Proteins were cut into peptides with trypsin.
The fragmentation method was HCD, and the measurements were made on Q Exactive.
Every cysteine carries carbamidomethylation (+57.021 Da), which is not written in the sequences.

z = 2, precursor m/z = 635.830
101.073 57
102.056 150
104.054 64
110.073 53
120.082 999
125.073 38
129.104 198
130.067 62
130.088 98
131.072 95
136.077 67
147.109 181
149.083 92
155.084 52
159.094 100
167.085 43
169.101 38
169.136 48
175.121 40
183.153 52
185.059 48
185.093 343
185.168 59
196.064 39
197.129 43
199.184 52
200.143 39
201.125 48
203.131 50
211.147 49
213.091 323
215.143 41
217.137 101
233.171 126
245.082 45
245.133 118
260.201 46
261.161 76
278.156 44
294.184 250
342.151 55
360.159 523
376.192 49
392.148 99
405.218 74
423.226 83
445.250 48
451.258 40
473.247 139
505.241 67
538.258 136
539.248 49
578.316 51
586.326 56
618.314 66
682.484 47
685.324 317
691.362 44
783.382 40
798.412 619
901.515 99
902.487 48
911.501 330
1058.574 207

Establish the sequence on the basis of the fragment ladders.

Precursor m/z = 635.830, charge = 2+, neutral mass = 1269.645 Da.

Stepping through the y ions from the C-terminus, beginning from water plus a proton (19.018):
y2 294.184: +275.166 = maybe F + K; order not shown
y3 423.226: +129.042 = E
y4 538.258: +115.032 = D
y5 685.324: +147.066 = F
y6 798.412: +113.088 = L/I
y7 911.501: +113.089 = L/I
y8 1058.574: +147.073 = F
Going from the last y ion to the whole peptide (MH+): 212.08 = maybe D + P; order not shown

The b series goes from the N-terminus, and its starting value is a proton (1.007):
b2 213.091: +212.084 = maybe D + P; order not shown
b3 360.159: +147.068 = F
b4 473.247: +113.088 = L/I
b5 586.326: +113.079 = L/I

From these steps alone: (212.084 Da)FLLFDE(275.166 Da). Any L could be I.

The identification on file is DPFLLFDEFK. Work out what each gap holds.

212.084 Da is DP, whose residues add up to 212.080.
275.166 Da is FK, whose residues add up to 275.163.
Total: 1269.628 Da calculated, 1269.645 Da from the precursor.

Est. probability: 0.99
Explained peaks: 102.056 imm E, 120.082 imm F, 129.104 y1-H2O, 130.088 y1-NH3, 185.093 a2, 213.091 b2, 217.137 internal PF-CO, 245.082 internal DE, 245.133 internal PF, 261.161 internal FL, 294.184 y2, 342.151 b3-H2O, 360.159 b3, 376.192 internal LFD, 392.148 internal FDE, 405.218 y3-H2O, 423.226 y3, 445.250 a4, 473.247 b4, 538.258 y4, 578.316 y9++, 586.326 b5, 685.324 y5, 798.412 y6, 911.501 y7, 1058.574 y8